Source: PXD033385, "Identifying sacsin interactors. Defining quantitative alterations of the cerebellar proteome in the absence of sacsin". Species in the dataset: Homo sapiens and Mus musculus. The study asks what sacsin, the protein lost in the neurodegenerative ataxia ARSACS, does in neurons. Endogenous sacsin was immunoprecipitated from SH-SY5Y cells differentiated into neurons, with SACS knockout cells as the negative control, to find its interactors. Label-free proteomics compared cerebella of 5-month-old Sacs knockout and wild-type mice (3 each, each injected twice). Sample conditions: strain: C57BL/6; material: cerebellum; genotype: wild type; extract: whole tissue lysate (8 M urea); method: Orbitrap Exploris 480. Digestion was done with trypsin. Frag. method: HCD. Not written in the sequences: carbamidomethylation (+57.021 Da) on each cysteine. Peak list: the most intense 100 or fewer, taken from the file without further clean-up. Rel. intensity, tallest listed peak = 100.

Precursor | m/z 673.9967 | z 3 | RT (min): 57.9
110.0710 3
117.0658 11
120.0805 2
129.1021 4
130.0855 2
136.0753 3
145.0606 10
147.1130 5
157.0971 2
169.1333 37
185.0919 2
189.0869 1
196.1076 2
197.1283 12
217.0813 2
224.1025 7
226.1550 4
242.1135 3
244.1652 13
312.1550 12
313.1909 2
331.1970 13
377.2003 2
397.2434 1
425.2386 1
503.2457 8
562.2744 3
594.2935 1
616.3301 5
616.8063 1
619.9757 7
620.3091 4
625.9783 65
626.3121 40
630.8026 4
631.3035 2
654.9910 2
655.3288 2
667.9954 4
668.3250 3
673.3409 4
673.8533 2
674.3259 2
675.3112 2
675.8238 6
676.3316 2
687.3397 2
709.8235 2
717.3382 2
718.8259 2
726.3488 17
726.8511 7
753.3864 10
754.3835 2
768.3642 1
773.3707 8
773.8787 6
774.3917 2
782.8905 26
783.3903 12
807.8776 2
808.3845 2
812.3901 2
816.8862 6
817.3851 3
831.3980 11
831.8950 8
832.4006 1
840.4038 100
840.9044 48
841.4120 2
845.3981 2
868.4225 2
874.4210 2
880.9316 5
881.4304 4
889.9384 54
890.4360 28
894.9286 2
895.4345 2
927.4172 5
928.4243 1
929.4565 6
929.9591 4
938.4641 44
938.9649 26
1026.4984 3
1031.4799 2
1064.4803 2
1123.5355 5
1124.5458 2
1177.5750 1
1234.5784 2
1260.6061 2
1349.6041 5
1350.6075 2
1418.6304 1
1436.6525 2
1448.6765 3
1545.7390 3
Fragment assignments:
147.1130	y1
244.1652	y2
331.1970	y3
503.2457	y5
616.3301	y6
753.3864	y7
377.2003	y7++
868.4225	y8
1031.4799	y9
594.2935	y10++
675.8238	y11++
726.3488	y12++
782.8905	y13++
840.4038	y14++
889.9384	y15++
938.4641	y16++
625.9783	y16+++
654.9910	y17+++
145.0606	b2
242.1135	b3
845.3981	b15++
129.1021	y1-H2O
130.0855	y1-NH3
226.1550	y2-H2O
157.0971	y3-H2O++
717.3382	y12-H2O++
831.3980	y14-H2O++
880.9316	y15-H2O++
929.4565	y16-H2O++
224.1025	b3-H2O
117.0658	a2
667.9954	precursor-H2O+++
169.1333	internal PV-CO
185.0919	internal SP
197.1283	internal PV
312.1550	internal PVD
425.2386	internal PVDL
110.0710	immonium H
136.0753	immonium Y
626.3121	y16+++ 13C
655.3288	y17+++ 13C
668.3250	precursor-H2O+++ 13C
676.3316	y11++ 13C
726.8511	y12++ 13C
754.3835	y7 13C
783.3903	y13++ 13C
831.8950	y14-H2O++ 13C
832.4006	y14-H2O++ 13C2
840.9044	y14++ 13C
841.4120	y14++ 13C2
881.4304	y15-H2O++ 13C
890.4360	y15++ 13C
929.9591	y16-H2O++ 13C
938.9649	y16++ 13C
Peptide: GSPVDLTYRYDHLGDSPK
ID confidence: high
Chemical formula: C89H134N24O30; Theoretical neutral mass: 2018.9698 Da; Mass error: -0.7 ppm; Matched intensity: 85%; Cleavages seen: 16 of 17; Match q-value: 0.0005; Source protein: NADH-ubiquinone oxidoreductase 75 kDa subunit, mitochondrial (Ndufs1, Q91VD9); Organism: Mus musculus; Peptide ends: one end was not made by the enzyme